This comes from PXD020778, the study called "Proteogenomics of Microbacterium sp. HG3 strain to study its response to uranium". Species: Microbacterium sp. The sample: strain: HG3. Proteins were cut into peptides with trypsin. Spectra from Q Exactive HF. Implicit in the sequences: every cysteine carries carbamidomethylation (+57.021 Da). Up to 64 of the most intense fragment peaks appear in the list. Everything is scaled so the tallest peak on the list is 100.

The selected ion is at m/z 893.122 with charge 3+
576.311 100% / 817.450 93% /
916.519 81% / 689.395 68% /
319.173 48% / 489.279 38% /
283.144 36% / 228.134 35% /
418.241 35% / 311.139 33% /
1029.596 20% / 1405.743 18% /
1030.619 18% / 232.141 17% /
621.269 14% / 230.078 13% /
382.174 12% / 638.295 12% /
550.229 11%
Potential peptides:
#1 YFAANAFGNTTLNDFLVQLSAVSGR as its M+1 isotope: highly likely, 90%
PTMs: none; Matched intensity: 97%; Cleavages seen: 13 of 24; Order taken from the database: Y1-F2, A4-A6, F7-L12, N13-F15, G24-R25
Ions assigned: {"y6": 576.31, "y8": 817.45, "y9": 916.52, "y7": 689.40, "y3": 319.17, "y5": 489.28, "a2": 283.14, "internal-LN": 228.13, "y4": 418.24, "b2": 311.14, "y10": 1029.60, "y13": 1405.74, "y2": 232.14, "b6-NH3": 621.27, "internal-ND": 230.08, "b3": 382.17, "b6": 638.30, "b5-NH3": 550.23}